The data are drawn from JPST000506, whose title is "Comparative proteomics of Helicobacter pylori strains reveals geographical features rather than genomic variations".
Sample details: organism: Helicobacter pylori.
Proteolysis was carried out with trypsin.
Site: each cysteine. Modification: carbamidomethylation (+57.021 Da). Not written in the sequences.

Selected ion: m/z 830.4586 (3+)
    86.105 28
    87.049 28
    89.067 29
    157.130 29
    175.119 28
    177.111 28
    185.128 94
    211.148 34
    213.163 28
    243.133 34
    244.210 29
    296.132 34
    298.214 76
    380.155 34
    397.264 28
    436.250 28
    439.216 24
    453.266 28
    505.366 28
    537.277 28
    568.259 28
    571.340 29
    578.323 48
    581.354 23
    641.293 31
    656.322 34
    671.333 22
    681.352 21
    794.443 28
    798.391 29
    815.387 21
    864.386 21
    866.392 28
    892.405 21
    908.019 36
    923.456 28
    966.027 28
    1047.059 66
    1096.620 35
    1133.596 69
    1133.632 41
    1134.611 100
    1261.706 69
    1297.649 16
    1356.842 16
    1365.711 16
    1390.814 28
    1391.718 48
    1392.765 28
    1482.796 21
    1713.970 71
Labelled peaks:
m/z 175.119: y1
m/z 681.352: y5
m/z 794.443: y6
m/z 1133.632: y9
m/z 1261.706: y10
m/z 1713.970: y14
m/z 908.019: y15^2
m/z 1047.059: y17^2
m/z 185.128: b2
m/z 298.214: b3
Match: LALVYDTPLLEKPLEIIETYR
Estimated probability: 99%
Modified residues: none; Monoisotopic mass: 2488.3829 Da; Backbone bonds with an ion: 10 of 20; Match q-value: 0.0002; Neutral mass: 2488.354 Da; Residues the ladder does not order: L1-A2, Y5-D6, P8-E11, P13-E15, I17-Y20